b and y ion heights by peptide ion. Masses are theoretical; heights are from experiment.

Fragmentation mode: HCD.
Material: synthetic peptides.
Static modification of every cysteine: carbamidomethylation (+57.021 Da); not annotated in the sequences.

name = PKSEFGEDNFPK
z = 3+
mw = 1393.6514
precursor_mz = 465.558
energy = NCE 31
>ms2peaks
(147.11 35) y1, (157.10 2) b3²⁺
(226.15 33) b2, (244.17 100) y2
(295.15 8) b5²⁺, (310.66 3) y5²⁺
(313.19 5) b3, (323.66 4) b6²⁺
(388.18 6) b7²⁺, (391.23 19) y3
(442.23 13) b4, (445.70 7) b8²⁺
(502.72 3) b9²⁺, (505.28 25) y4
(589.30 9) b5, (620.30 68) y5
(646.32 12) b6, (649.31 7) y11²⁺
(749.35 22) y6, (775.36 3) b7
(806.37 32) y7, (890.39 4) b8
(953.44 2) y8, (1004.43 6) b9
//

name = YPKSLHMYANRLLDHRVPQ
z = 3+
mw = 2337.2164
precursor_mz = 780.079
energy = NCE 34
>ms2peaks
(147.08 44) y1, (244.13 30) y2
(261.12 10) b2, (589.33 4) b5
(636.36 100) y5, (726.39 16) b6
(741.40 8) y12²⁺, (806.92 21) y13²⁺
(875.45 27) y14²⁺, (931.99 9) y15²⁺
(975.51 42) y16²⁺, (1039.56 22) y17²⁺
//

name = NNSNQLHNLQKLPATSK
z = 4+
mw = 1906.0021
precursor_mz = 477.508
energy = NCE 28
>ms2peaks
(147.11 13) y1, (229.09 9) b2
(234.14 7) y2, (252.14 29) y5²⁺
(308.69 5) y6²⁺, (316.13 1) b3
(335.19 11) y3, (406.23 8) y4
(412.91 7) y11³⁺, (450.60 7) y12³⁺
(493.31 7) y9²⁺, (503.28 100) y5
(531.30 10) y14³⁺, (550.33 7) y10²⁺
(560.31 23) y15³⁺, (587.64 2) b16³⁺
(598.33 4) y16³⁺, (616.37 12) y6
(618.86 17) y11²⁺, (675.40 11) y12²⁺
(739.43 7) y13²⁺, (744.46 8) y7
(796.45 3) y14²⁺, (872.52 3) y8
(1099.65 1) y10
//

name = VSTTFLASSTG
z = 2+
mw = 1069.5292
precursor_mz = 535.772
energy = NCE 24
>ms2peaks
(177.09 100) y2, (187.11 37) b2
(264.12 40) y3, (351.15 43) y4
(422.19 82) y5, (649.36 35) b6
(720.39 22) b7
//

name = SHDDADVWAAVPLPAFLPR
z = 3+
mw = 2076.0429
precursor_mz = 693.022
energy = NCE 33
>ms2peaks
(175.12 5) y1, (225.10 1) b2
(272.17 3) y2, (350.71 17) y6²⁺
(463.69 18) b8²⁺, (499.20 17) b9²⁺
(532.32 3) y4, (534.72 4) b10²⁺
(603.36 3) y5, (641.22 8) b6
(700.41 26) y6, (740.28 32) b7
(813.50 2) y7, (910.55 100) y8
(926.36 10) b8, (997.40 11) b9
(1009.62 4) y9, (1068.44 18) b10
(1080.66 4) y10, (1167.51 4) b11
//

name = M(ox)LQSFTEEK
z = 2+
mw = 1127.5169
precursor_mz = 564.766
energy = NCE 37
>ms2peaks
(147.11 45) y1, (261.13 39) b2
(276.16 81) y2, (389.19 28) b3
(405.20 31) y3, (476.22 2) b4
(506.25 81) y4, (653.31 41) y5
(740.35 100) y6, (868.40 42) y7
(981.49 23) y8
//

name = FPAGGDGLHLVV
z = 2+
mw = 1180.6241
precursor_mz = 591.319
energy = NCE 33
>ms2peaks
(217.15 8) y2, (245.13 21) b2
(316.17 4) b3, (426.70 100) b9²⁺
(467.30 9) y4, (469.26 7) y10²⁺
(483.25 24) b10²⁺, (517.79 26) y11²⁺
(532.78 4) b11²⁺, (637.40 3) y6
(715.34 28) b8, (852.40 23) b9
(866.47 16) y9, (937.51 32) y10
(965.48 4) b10, (1034.56 7) y11
//

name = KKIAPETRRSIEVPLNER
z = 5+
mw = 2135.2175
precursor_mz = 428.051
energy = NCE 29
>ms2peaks
(129.10 15) b2²⁺, (175.12 9) y1
(209.61 1) y3²⁺, (257.20 2) b2
(304.16 9) y2, (314.67 2) y5²⁺
(370.28 1) b3, (418.20 53) y3
(427.60 1) b11³⁺, (428.73 1) y7²⁺
(470.61 67) b12³⁺, (485.27 1) y8²⁺
(490.61 1) y12³⁺, (503.64 100) b13³⁺
(531.29 6) y4, (535.99 6) b14³⁺
(565.98 1) y14³⁺, (573.68 2) b15³⁺
(627.35 6) y16³⁺, (628.34 3) y5
(667.41 2) b6, (705.41 4) b12²⁺
(754.95 3) b13²⁺
//

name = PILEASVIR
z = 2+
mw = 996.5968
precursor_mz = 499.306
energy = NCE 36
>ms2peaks
(175.12 13) y1, (211.14 31) b2
(288.20 2) y2, (324.23 4) b3
(387.27 2) y3, (453.27 2) b4
(474.30 8) y4, (524.31 1) b5
(545.34 30) y5, (674.38 35) y6
(787.47 100) y7, (900.55 25) y8
//

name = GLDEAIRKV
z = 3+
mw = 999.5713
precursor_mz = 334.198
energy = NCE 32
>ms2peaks
(118.09 6) y1, (171.11 8) b2
(246.18 27) y2, (258.19 2) y4²⁺
(293.71 10) y5²⁺, (358.23 2) y6²⁺
(402.28 25) y3, (415.74 11) y7²⁺
(515.37 38) y4, (586.40 100) y5
(715.45 7) y6, (830.47 3) y7
//

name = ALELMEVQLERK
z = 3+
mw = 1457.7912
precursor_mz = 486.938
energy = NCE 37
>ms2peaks
(147.11 39) y1, (185.13 70) b2
(303.21 31) y2, (314.17 12) b3
(386.74 17) y6²⁺, (432.26 28) y3
(451.26 14) y7²⁺, (516.78 20) y8²⁺
(545.34 59) y4, (573.32 9) y9²⁺
(673.40 100) y5, (772.47 98) y6
(901.51 98) y7, (1032.55 62) y8
//